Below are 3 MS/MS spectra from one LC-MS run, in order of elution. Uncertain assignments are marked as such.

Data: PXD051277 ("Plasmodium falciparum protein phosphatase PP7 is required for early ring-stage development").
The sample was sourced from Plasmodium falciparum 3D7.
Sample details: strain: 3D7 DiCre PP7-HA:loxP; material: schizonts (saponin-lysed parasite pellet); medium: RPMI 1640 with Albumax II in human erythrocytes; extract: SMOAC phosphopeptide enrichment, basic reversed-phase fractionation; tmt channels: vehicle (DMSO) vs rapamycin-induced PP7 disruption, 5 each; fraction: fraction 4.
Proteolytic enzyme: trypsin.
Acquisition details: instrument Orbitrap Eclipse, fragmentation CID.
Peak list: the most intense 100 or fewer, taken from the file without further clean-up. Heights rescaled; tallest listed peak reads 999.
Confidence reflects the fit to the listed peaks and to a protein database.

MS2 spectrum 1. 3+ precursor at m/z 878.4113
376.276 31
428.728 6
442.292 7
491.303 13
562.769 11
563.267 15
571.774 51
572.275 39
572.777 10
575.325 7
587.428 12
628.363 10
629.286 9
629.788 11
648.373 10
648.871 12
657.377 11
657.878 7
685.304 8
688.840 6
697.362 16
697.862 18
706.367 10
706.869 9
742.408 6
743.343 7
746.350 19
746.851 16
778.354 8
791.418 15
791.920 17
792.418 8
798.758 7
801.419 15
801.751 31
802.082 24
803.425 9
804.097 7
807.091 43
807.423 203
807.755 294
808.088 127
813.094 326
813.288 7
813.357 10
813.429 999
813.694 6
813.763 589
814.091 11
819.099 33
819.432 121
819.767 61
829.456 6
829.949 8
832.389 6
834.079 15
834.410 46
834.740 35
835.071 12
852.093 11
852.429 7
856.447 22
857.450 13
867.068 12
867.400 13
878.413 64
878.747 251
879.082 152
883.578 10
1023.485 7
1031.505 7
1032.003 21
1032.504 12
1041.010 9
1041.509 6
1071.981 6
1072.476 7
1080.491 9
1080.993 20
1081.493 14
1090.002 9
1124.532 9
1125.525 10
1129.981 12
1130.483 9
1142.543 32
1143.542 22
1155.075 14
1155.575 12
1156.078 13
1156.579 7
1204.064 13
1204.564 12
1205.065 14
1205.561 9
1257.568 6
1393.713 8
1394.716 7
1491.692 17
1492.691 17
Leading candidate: (+229.16)-K(+229.16)LNS(+79.97)S(+79.97)VEDGNDNNHDK(+229.16), probability 90%
Elemental formula: C94[13C]12H174N27[15N]3O43P2
Theoretical neutral mass: 2632.2140 Da
Source protein: Chromatin remodeling protein (PF3D7_1104200, Q8IIW0)
Position in protein: 88-103
Species: Plasmodium falciparum
Order not shown by the fragments: L2-S5, V6-E7, G9-D11
Peak labels: [(878.41, "parent^3"), (571.77, "y8^2"), (572.28, "y8^2 iso1"), (1142.54, "y8"), (376.28, "y1"), (1143.54, "y8 iso1"), (856.45, "y5"), (1080.99, "b15-H3PO4^2 iso1"), (746.35, "b8^2"), (697.86, "b8-H3PO4^2 iso1"), (1492.69, "b8 iso1"), (1491.69, "b8"), (697.36, "b8-H3PO4^2"), (746.85, "b8^2 iso1"), (563.27, "y8-H2O^2 iso1"), (1081.49, "b15-H3PO4^2 iso2"), (857.45, "y5 iso1"), (491.30, "y2"), (587.43, "b1"), (629.79, "y9^2 iso1"), (562.77, "y8-H2O^2"), (628.36, "y3"), (883.58, "b4-H3PO4"), (572.78, "y8^2 iso2"), (1080.49, "b15-H3PO4^2"), (629.29, "y9^2"), (1124.53, "y8-H2O"), (1393.71, "b8-H3PO4"), (1394.72, "b8-H3PO4 iso1"), (442.29, "b4-H3PO4^2"), (743.34, "y11^2"), (575.33, "b6-H3PO4^2"), (688.84, "b7^2"), (742.41, "y4"), (1257.57, "y9"), (428.73, "y5^2")]

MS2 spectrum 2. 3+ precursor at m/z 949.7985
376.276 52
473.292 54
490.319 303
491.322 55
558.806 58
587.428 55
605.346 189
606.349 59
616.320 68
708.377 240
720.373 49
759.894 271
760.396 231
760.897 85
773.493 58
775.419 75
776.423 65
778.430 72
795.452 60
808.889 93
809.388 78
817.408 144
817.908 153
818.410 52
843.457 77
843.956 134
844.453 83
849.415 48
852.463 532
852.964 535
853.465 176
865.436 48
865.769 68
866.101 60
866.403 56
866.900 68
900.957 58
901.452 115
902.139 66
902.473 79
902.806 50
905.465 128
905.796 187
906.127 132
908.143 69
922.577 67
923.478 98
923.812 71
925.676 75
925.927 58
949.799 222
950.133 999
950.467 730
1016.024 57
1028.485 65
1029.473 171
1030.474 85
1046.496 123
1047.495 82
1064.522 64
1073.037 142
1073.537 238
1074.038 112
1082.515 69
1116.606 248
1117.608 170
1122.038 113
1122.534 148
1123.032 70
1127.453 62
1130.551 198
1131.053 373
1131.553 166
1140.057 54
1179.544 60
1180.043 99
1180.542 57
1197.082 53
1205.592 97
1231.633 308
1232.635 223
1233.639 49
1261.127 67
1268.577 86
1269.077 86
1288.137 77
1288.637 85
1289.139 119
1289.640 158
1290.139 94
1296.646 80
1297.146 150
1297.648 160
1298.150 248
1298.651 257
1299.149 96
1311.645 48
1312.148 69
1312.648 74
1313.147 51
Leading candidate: (+229.16)-K(+229.16)GENNDDK(+229.16)DQS(+79.97)EDDNK(+229.16), probability 99%
Elemental formula: C102[13C]16H192N27[15N]4O47P
Theoretical neutral mass: 2846.3743 Da
Source protein: Uncharacterized protein (PF3D7_1319400, A0A5K1K826)
Position in protein: 95-110
Species: Plasmodium falciparum
Order not shown by the fragments: G2-E3, N4-D6, K8-D9, Q10-S11
Peak labels: [(852.96, "b9^2 iso1"), (852.46, "b9^2"), (1131.05, "b14-H3PO4^2 iso1"), (1231.63, "b7"), (490.32, "y2"), (759.89, "y9-H3PO4^2"), (1116.61, "b6"), (1073.54, "b13-H3PO4^2 iso1"), (760.40, "y9-H3PO4^2 iso1"), (1232.64, "b7 iso1"), (949.80, "parent^3"), (1130.55, "b14-H3PO4^2"), (605.35, "y3"), (853.47, "b9^2 iso2"), (1117.61, "b6 iso1"), (1131.55, "b14-H3PO4^2 iso2"), (817.91, "y10-H3PO4^2 iso1"), (817.41, "y10-H3PO4^2"), (1073.04, "b13-H3PO4^2"), (843.96, "b9-NH3^2"), (1046.50, "y7-H3PO4"), (1074.04, "b13-H3PO4^2 iso2"), (1180.04, "b14^2 iso1"), (808.89, "y9^2"), (760.90, "y9-H3PO4^2 iso2"), (844.45, "b9-NH3^2 iso1"), (1047.50, "y7-H3PO4 iso1"), (809.39, "y9^2 iso1"), (843.46, "b9-H2O^2"), (616.32, "b7^2"), (866.90, "y10^2 iso1"), (1064.52, "b12^2"), (1127.45, "y7-NH3"), (1179.54, "b14^2"), (606.35, "y3 iso1"), (773.49, "b3"), (558.81, "b6^2"), (1180.54, "b14^2 iso2"), (866.40, "y10^2"), (587.43, "b1"), (491.32, "y2 iso1"), (473.29, "y2-NH3"), (818.41, "y10-H3PO4^2 iso2"), (376.28, "y1"), (720.37, "y4"), (1233.64, "b7 iso2"), (849.42, "y5")]

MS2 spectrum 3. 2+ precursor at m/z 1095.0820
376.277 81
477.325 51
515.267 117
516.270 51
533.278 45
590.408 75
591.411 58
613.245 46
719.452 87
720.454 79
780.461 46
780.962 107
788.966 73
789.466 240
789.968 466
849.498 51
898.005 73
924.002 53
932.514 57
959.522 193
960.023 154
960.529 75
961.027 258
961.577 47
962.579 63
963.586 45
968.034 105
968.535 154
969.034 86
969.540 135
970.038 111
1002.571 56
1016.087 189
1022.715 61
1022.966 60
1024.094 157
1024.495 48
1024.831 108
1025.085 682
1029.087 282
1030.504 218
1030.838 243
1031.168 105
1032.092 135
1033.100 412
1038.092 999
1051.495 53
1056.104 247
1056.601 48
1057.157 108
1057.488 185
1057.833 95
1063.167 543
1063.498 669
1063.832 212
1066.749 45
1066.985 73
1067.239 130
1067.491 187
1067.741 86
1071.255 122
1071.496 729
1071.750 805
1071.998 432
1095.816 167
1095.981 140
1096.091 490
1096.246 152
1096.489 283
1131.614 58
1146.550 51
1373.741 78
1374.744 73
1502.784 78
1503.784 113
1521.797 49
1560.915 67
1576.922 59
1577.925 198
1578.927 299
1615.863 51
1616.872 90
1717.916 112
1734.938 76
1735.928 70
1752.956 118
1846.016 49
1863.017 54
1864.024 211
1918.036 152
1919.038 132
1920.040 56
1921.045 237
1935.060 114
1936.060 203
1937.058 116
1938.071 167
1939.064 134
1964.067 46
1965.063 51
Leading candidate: (+229.16)-S(+79.97)TDK(+229.16)EEIEELTK(+229.16), probability 80%; alternatively (+229.16)-ST(+79.97)DK(+229.16)EEIEELTK(+229.16), probability 10%
Positional isomers that this scan does not fully resolve.
Source protein: CST complex subunit STN1 (PF3D7_1132300, Q8II42)
Position in protein: 19-30
Species: Plasmodium falciparum
Peak labels, taking the likeliest candidate: [(515.27, "b3-H3PO4"), (719.45, "y4"), (376.28, "y1"), (720.45, "y4 iso1"), (590.41, "y3"), (788.97, "y9^2"), (1576.92, "y9"), (591.41, "y3 iso1"), (477.33, "y2"), (516.27, "b3-H3PO4 iso1"), (961.58, "y6"), (613.25, "b3")]